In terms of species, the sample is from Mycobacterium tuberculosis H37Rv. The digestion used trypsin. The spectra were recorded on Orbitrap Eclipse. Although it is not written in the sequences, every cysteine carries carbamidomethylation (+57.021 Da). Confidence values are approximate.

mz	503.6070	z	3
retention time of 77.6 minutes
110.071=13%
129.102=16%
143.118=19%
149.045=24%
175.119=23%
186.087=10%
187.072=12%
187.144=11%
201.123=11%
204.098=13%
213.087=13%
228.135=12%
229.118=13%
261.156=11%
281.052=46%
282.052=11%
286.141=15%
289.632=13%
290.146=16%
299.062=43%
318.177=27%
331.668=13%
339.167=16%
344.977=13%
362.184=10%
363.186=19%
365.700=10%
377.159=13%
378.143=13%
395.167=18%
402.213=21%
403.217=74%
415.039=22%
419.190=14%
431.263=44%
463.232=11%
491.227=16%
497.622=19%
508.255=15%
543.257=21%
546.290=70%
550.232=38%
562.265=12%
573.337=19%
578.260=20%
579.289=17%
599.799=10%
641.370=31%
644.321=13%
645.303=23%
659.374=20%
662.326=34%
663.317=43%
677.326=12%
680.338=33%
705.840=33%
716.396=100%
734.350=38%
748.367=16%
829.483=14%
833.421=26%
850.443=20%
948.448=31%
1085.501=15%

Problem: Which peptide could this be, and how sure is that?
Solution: QEHLATLGLDLGNK
Estimated confidence: 99%

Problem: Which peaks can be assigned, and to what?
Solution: {"y_2 +NK": 261.156, "y_3 +G": 318.177, "y_4 +L": 431.263, "y_5 +D": 546.290, "y_6 +L": 659.374, "y_7 +G": 716.396, "y_8 +L": 829.483, "b_3 +QEH": 395.167, "b_4 +L": 508.255, "b_5 +A": 579.289, "b_5²⁺": 290.146, "b_6 +T": 680.338, "b_8 +LG": 850.443, "y_1-H2O": 129.102, "y_6-H2O": 641.370, "b_3-H2O": 377.159, "b_3-NH3": 378.143, "b_4-NH3": 491.227, "b_5-NH3": 562.265, "b_6-H2O": 662.326, "b_6-NH3": 663.317, "b_6-H2O²⁺": 331.668, "b_8-NH3": 833.421, "internal LD-CO": 201.123, "internal LD": 229.118, "internal GLD": 286.141, "immonium H": 110.071}

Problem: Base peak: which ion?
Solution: m/z 716.396, ion y_7, the last 7 residues (GLDLGNK), charge 1+.

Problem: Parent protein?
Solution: Methyltransferase type 12 domain-containing protein (Rv2954c, I6X5U4), residues 28 to 41.